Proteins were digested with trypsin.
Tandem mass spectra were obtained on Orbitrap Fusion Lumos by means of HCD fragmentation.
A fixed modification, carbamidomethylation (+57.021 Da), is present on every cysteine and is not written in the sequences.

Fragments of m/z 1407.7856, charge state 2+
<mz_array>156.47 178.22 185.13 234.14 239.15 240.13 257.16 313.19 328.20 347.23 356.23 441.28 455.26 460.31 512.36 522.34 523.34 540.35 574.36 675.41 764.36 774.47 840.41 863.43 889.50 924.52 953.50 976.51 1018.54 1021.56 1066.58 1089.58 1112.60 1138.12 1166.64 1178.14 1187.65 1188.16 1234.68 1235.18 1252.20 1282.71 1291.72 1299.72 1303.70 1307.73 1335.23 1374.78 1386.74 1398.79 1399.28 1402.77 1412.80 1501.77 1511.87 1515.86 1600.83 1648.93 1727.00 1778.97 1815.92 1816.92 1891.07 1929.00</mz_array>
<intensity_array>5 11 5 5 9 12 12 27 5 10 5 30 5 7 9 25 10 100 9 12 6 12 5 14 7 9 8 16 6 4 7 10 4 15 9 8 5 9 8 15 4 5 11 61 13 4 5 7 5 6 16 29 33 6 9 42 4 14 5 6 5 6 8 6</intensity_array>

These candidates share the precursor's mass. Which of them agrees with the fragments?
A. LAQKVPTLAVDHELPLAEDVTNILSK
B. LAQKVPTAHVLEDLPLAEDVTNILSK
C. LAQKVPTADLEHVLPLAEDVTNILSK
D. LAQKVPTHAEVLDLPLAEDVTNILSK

Option C.

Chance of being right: 99%
Marked peaks: b2+ 185.13; y2+ 234.14; internal QK 257.16; b3+ 313.19; internal AQK 328.20; y3+ 347.23; internal QKV 356.23; b4+ 441.28; y4+ 460.31; a5+ 512.36; b5-H2O+ 522.34; b5+ 540.35; y5+ 574.36; y6+ 675.41; y7+ 774.47; y8+ 889.50; b9+ 924.52; y9+ 1018.54; y10+ 1089.58; b21-NH3++ 1112.60; y21++ 1138.12; b11+ 1166.64; b22++ 1178.14; y22++ 1187.65; y22++ isotope 1188.16; b23++ 1234.68; b23++ isotope 1235.18; y12+ 1299.72; b12+ 1303.70; a13+ 1374.78; parent-H2O++ 1398.79; parent-NH3++ 1399.28; b13+ 1402.77; y13+ 1412.80; y14+ 1511.87; b14+ 1515.86; y15+ 1648.93; y17+ 1891.07